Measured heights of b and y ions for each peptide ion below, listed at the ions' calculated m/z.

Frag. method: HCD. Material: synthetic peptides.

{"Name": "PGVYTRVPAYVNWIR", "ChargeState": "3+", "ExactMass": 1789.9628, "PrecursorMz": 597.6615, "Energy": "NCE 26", "msms": [[155.08,30.0,"b2"],[175.12,5.5,"y1"],[254.15,20.8,"b3"],[288.20,2.1,"y2"],[294.67,0.9,"y4²⁺"],[337.68,6.4,"b6²⁺"],[344.20,1.9,"y5²⁺"],[387.22,12.6,"b7²⁺"],[417.21,3.1,"b4"],[425.73,1.9,"y6²⁺"],[435.75,3.3,"b8²⁺"],[461.25,0.2,"y7²⁺"],[471.26,10.3,"b9²⁺"],[474.28,5.0,"y3"],[509.78,9.4,"y8²⁺"],[518.26,0.6,"b5"],[552.80,13.0,"b10²⁺"],[559.31,0.6,"y9²⁺"],[588.33,22.0,"y4"],[602.33,6.2,"b11²⁺"],[637.36,4.9,"y10²⁺"],[659.35,4.1,"b12²⁺"],[674.36,1.4,"b6"],[687.39,10.0,"y5"],[687.89,20.3,"y11²⁺"],[752.39,1.3,"b13²⁺"],[769.42,78.2,"y12²⁺"],[773.43,6.6,"b7"],[808.93,0.6,"b14²⁺"],[818.95,40.7,"y13²⁺"],[847.46,100.0,"y14²⁺"],[850.46,6.9,"y6"],[921.49,3.4,"y7"],[941.52,4.2,"b9"],[1018.55,6.5,"y8"],[1104.58,3.5,"b10"],[1117.62,0.6,"y9"],[1203.65,0.6,"b11"],[1317.69,0.5,"b12"]]}

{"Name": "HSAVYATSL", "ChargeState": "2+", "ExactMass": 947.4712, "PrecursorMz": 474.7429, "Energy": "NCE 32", "msms": [[110.07,48.5,"immonium H"],[132.10,68.7,"y1"],[219.13,100.0,"y2"],[225.10,44.8,"b2"],[279.64,2.1,"b5²⁺"],[296.14,37.9,"b3"],[315.16,5.1,"b6²⁺"],[320.18,4.8,"y3"],[365.68,3.0,"b7²⁺"],[395.20,95.7,"b4"],[558.27,85.6,"b5"],[629.30,55.6,"b6"],[730.35,10.9,"b7"],[817.38,5.3,"b8"]]}

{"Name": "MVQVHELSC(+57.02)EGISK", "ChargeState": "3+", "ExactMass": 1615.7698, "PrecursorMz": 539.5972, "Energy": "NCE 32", "msms": [[147.11,56.0,"y1"],[231.12,36.3,"b2"],[234.14,79.8,"y2"],[347.23,5.5,"y3"],[359.17,6.7,"b3"],[404.25,43.0,"y4"],[533.29,16.3,"y5"],[580.27,100.0,"y10²⁺"],[629.81,42.1,"y11²⁺"],[693.32,28.8,"y6"],[693.84,38.6,"y12²⁺"],[724.34,15.5,"b6"],[743.37,94.0,"y13²⁺"],[780.36,68.1,"y7"],[893.44,52.5,"y8"],[1022.48,67.9,"y9"],[1159.54,43.0,"y10"],[1258.61,12.7,"y11"]]}

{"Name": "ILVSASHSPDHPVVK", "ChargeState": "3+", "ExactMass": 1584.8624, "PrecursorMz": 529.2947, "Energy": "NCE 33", "msms": [[147.11,25.6,"y1"],[173.13,30.9,"y3²⁺"],[227.18,49.5,"b2"],[246.18,16.2,"y2"],[442.30,27.3,"y4"],[508.27,15.3,"y9²⁺"],[551.79,13.0,"y10²⁺"],[579.36,18.3,"y5"],[587.30,13.6,"y11²⁺"],[630.82,62.9,"y12²⁺"],[680.35,100.0,"y13²⁺"],[736.90,41.5,"y14²⁺"],[791.44,21.9,"y7"],[878.47,16.5,"y8"],[1015.53,4.8,"y9"]]}

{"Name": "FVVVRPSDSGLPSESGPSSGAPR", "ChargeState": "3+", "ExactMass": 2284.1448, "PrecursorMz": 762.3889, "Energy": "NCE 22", "msms": [[247.14,6.1,"b2"],[272.17,5.7,"y2"],[336.18,6.8,"y7²⁺"],[343.21,2.2,"y3"],[346.21,3.2,"b3"],[400.23,2.7,"y4"],[487.26,2.5,"y5"],[522.78,4.9,"b10²⁺"],[564.77,100.0,"y12²⁺"],[579.32,13.0,"b11²⁺"],[601.38,3.3,"b5"],[627.85,3.6,"b12²⁺"],[671.35,13.2,"y7"],[671.36,13.2,"b13²⁺"],[728.37,16.3,"y8"],[735.88,3.5,"b14²⁺"],[815.40,15.9,"y9"],[900.49,4.5,"b8"],[920.94,4.7,"y19²⁺"],[944.44,6.2,"y10"],[970.48,4.0,"y20²⁺"],[1020.01,7.6,"y21²⁺"],[1031.48,6.9,"y11"],[1044.55,12.9,"b10"],[1128.53,20.4,"y12"],[1157.63,50.8,"b11"]]}

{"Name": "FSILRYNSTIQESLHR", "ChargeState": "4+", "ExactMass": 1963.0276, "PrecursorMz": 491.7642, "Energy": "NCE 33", "msms": [[175.12,42.0,"y1"],[235.11,31.6,"b2"],[256.65,6.9,"y4²⁺"],[312.18,27.7,"y2"],[385.20,6.6,"y6²⁺"],[425.26,20.1,"y3"],[441.74,12.3,"y7²⁺"],[512.29,62.7,"y4"],[539.62,9.4,"y13³⁺"],[577.32,16.1,"y14³⁺"],[641.34,88.6,"y5"],[662.36,8.3,"b11²⁺"],[769.40,100.0,"y6"],[770.39,45.1,"b13²⁺"],[808.93,12.6,"y13²⁺"],[882.48,18.8,"y7"],[1082.56,5.7,"b9"]]}

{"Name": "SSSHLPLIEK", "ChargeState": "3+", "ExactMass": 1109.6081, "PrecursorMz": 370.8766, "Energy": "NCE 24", "msms": [[147.11,35.0,"y1"],[175.07,16.7,"b2"],[195.12,1.5,"y3²⁺"],[200.08,2.1,"b4²⁺"],[256.63,5.6,"b5²⁺"],[276.16,25.2,"y2"],[300.19,48.7,"y5²⁺"],[305.15,6.1,"b6²⁺"],[361.70,3.9,"b7²⁺"],[389.24,45.1,"y3"],[399.16,41.4,"b4"],[425.26,34.4,"y7²⁺"],[468.78,61.8,"y8²⁺"],[502.32,23.3,"y4"],[599.38,100.0,"y5"],[609.30,9.9,"b6"],[712.46,28.8,"y6"],[722.38,12.2,"b7"],[849.52,1.5,"y7"]]}

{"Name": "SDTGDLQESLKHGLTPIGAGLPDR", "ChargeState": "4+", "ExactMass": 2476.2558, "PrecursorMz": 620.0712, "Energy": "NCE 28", "msms": [[175.12,17.4,"y1"],[194.10,13.8,"y3²⁺"],[203.07,25.5,"b2"],[250.65,3.0,"y4²⁺"],[304.11,5.8,"b3"],[314.67,2.6,"y6²⁺"],[387.20,100.0,"y3"],[448.25,18.2,"y9²⁺"],[476.16,2.5,"b5"],[498.78,2.5,"y10²⁺"],[500.28,14.5,"y4"],[557.30,51.8,"y5"],[560.61,2.0,"b16³⁺"],[589.25,3.6,"b6"],[628.34,9.6,"y6"],[685.36,65.5,"y7"],[717.30,2.6,"b7"],[725.39,11.1,"y21³⁺"],[741.37,3.5,"b14²⁺"],[759.07,17.2,"y22³⁺"],[791.89,11.6,"b15²⁺"],[797.42,4.6,"y23³⁺"],[798.45,7.6,"y8"],[895.50,7.8,"y9"],[896.96,10.8,"b17²⁺"],[925.47,14.0,"b18²⁺"],[989.50,24.1,"b20²⁺"]]}

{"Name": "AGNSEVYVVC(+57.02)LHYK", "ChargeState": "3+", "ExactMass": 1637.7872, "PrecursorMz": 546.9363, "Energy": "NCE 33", "msms": [[129.07,46.2,"b2"],[147.11,14.5,"y1"],[224.12,0.6,"y3²⁺"],[243.11,15.1,"b3"],[280.66,0.8,"y4²⁺"],[310.18,32.6,"y2"],[330.14,7.5,"b4"],[360.68,9.0,"y5²⁺"],[410.21,17.7,"y6²⁺"],[447.24,43.6,"y3"],[459.18,4.5,"b5"],[459.75,11.6,"y7²⁺"],[541.28,20.4,"y8²⁺"],[558.25,9.4,"b6"],[560.32,21.2,"y4"],[590.81,14.5,"y9²⁺"],[655.33,5.0,"y10²⁺"],[698.85,8.2,"y11²⁺"],[720.35,78.9,"y5"],[755.87,2.9,"y12²⁺"],[784.38,4.9,"y13²⁺"],[819.42,100.0,"y6"],[918.49,53.7,"y7"],[1081.55,54.7,"y8"],[1180.62,13.6,"y9"],[1309.66,2.7,"y10"],[1396.69,1.1,"y11"]]}

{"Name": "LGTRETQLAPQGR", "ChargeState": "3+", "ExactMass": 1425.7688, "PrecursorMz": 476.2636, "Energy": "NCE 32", "msms": [[171.11,2.7,"b2"],[175.12,5.8,"y1"],[229.13,20.6,"y4²⁺"],[232.14,2.7,"y2"],[264.65,1.6,"y5²⁺"],[329.68,2.3,"b6²⁺"],[360.20,6.2,"y3"],[393.71,9.7,"b7²⁺"],[450.25,2.2,"b8²⁺"],[457.25,100.0,"y4"],[528.29,21.1,"y5"],[557.30,1.1,"b5"],[628.84,4.5,"y11²⁺"],[641.37,11.5,"y6"],[657.35,19.4,"y12²⁺"],[658.35,7.0,"b6"],[786.41,40.7,"b7"],[899.49,9.8,"b8"],[970.53,4.7,"b9"]]}